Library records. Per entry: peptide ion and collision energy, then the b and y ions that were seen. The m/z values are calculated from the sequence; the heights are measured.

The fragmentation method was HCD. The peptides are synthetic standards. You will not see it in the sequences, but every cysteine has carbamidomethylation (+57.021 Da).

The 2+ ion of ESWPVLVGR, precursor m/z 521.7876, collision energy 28
640.414 → 100 [y6+]
320.711 → 41 [y6++]
444.293 → 18 [y4+]
413.750 → 15 [y7++]
543.361 → 10 [y5+]
232.140 → 9 [y2+]
331.209 → 9 [y3+]
826.493 → 5 [y7+]
217.082 → 2 [b2+]
403.161 → 2 [b3+]
175.119 → 1 [y1+]
913.525 → 1 [y8+]
500.214 → 1 [b4+]
599.282 → 1 [b5+]
712.366 → 1 [b6+]
272.184 → 1 [y5++]

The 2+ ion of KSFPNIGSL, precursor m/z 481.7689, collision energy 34
132.102 → 100 [y1+]
219.134 → 79 [y2+]
574.298 → 74 [b5+]
363.203 → 32 [b3+]
744.404 → 20 [b7+]
687.382 → 19 [b6+]
600.335 → 17 [y6+]
831.436 → 16 [b8+]
276.155 → 13 [y3+]
287.653 → 10 [b5++]
216.134 → 10 [b2+]
372.706 → 7 [b7++]
389.239 → 6 [y4+]
344.195 → 6 [b6++]
460.255 → 5 [b4+]
416.222 → 2 [b8++]
747.404 → 2 [y7+]
503.282 → 2 [y5+]
230.631 → 1 [b4++]

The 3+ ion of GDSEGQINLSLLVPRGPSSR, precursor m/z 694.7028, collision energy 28
847.489 → 100 [y16++]
698.407 → 92 [y13++]
754.949 → 85 [y14++]
818.978 → 23 [y15++]
584.844 → 22 [y11++]
641.385 → 19 [y12++]
912.010 → 12 [y17++]
955.526 → 11 [y18++]
428.243 → 9 [y8++]
260.088 → 7 [b3+]
389.130 → 7 [b4+]
378.709 → 7 [y7++]
541.327 → 5 [y10++]

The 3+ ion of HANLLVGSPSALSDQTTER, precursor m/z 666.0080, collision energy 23
836.374 → 100 [y7+]
602.794 → 87 [y11++]
792.436 → 69 [b8+]
949.458 → 37 [y8+]
749.342 → 35 [y6+]
648.383 → 32 [b6+]
1047.558 → 31 [b11+]
549.314 → 25 [b5+]
1204.580 → 19 [y11+]
705.404 → 18 [b7+]
506.257 → 17 [y4+]
396.722 → 17 [b8++]
634.315 → 15 [y5+]
1020.496 → 14 [y9+]
353.206 → 12 [b7++]
1107.528 → 12 [y10+]
580.825 → 11 [b12++]
488.764 → 11 [b10++]
436.230 → 10 [b4+]
475.233 → 10 [y8++]
624.341 → 9 [b13++]
405.209 → 9 [y3+]
524.283 → 8 [b11++]
646.310 → 8 [y12++]
324.695 → 7 [b6++]
418.691 → 6 [y7++]
976.521 → 6 [b10+]
674.821 → 5 [y13++]
275.161 → 4 [b5++]
1160.642 → 4 [b12+]
796.407 → 4 [b16++]
304.162 → 4 [y2+]
724.355 → 4 [y14++]
1348.634 → 3 [y13+]
445.248 → 3 [b9++]
175.119 → 3 [y1+]
510.751 → 2 [y9++]
323.146 → 1 [b3+]
375.175 → 1 [y6++]

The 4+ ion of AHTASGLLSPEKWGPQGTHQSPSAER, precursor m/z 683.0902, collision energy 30
209.103 → 100 [b2+]
841.086 → 52 [y24+++]
946.456 → 39 [y17++]
769.361 → 35 [y14++]
676.321 → 33 [y13++]
646.315 → 32 [y6+]
631.306 → 28 [y17+++]
807.403 → 25 [y23+++]
989.972 → 24 [y18++]
638.326 → 23 [b7+]
559.283 → 22 [y5+]
774.374 → 22 [y7+]
310.151 → 19 [b3+]
783.724 → 19 [y22+++]
660.317 → 17 [y18+++]
833.408 → 14 [y15++]
1046.514 → 14 [y19++]
647.810 → 13 [y12++]
838.442 → 12 [b9+]
751.410 → 12 [b8+]
175.119 → 11 [y1+]
456.220 → 10 [y8++]
911.433 → 9 [y8+]
754.714 → 7 [y21+++]
1069.502 → 6 [y10+]
897.930 → 5 [y16++]
1175.083 → 5 [y22++]
555.941 → 5 [y15+++]
1351.635 → 4 [y13+]
535.255 → 4 [y10++]
381.188 → 4 [b4+]
525.242 → 3 [b6+]
718.370 → 3 [b14++]
698.012 → 3 [y19+++]
468.220 → 3 [b5+]
419.725 → 3 [b9++]
735.706 → 3 [y20+++]
652.662 → 2 [b19+++]
506.744 → 1 [y9++]
1064.537 → 1 [b11+]
462.231 → 1 [y4+]
852.414 → 1 [b25+++]
1294.613 → 1 [y12+]
695.348 → 1 [b20+++]
376.208 → 1 [b8++]
319.666 → 1 [b7++]
375.199 → 1 [y3+]